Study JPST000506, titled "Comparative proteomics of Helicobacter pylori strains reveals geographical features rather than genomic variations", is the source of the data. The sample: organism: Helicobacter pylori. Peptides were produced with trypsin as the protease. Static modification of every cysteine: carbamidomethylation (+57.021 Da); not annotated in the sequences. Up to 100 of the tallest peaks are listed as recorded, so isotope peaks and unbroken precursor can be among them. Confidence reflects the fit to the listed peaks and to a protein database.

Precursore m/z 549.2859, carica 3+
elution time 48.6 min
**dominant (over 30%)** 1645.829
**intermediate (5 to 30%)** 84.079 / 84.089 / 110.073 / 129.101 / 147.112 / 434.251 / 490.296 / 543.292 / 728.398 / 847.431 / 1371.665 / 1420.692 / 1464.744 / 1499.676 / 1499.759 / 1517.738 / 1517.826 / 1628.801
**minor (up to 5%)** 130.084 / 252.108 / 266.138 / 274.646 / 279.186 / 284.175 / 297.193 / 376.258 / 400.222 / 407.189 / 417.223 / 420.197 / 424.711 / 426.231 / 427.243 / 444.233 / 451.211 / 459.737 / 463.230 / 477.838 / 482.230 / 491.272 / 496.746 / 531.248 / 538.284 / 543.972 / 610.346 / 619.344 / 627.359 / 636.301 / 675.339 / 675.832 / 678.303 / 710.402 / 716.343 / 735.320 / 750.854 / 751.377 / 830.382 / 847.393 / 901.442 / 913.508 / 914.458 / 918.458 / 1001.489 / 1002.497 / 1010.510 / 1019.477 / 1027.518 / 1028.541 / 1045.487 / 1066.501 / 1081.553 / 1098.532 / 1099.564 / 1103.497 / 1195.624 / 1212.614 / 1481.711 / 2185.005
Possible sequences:
1) KPAHNANNATHNTKK (confidence 99%)
PTMs: none | Calculated monoisotopic mass: 1644.8444 Da | Bond coverage: 13 of 14 | Protein: Putative peptidyl-prolyl cis-trans isomerase HP_0175 (HP_0175, P56112) | Residues: 22-36 | Taxon: Helicobacter pylori | Measured neutral mass: 1644.836 Da | Order not fixed by the main ion series: none
Ions assigned:
147.11 y1
376.26 y3
490.30 y4
627.36 y5
728.40 y6
400.22 y7++
1027.52 y9
1212.61 y11
675.34 y12++
1420.69 y13
1517.74 y14
297.19 b3
434.25 b4
274.65 b5++
619.34 b6
847.43 b8
918.46 b9
459.74 b9++
1371.67 b13
1499.76 b14
129.10 y1-H2O
710.40 y6-H2O
1010.51 y9-NH3
1081.55 y10-NH3
750.85 y14-NH3++
279.19 b3-H2O
417.22 b4-NH3
266.14 b5-NH3++
716.34 b7-NH3
830.38 b8-NH3
901.44 b9-NH3
451.21 b9-NH3++
1001.49 b10-H2O
1481.71 b14-H2O
543.29 prec-H2O+++
420.20 int PAHN
110.07 imm. H
1002.50 b10-H2O 13C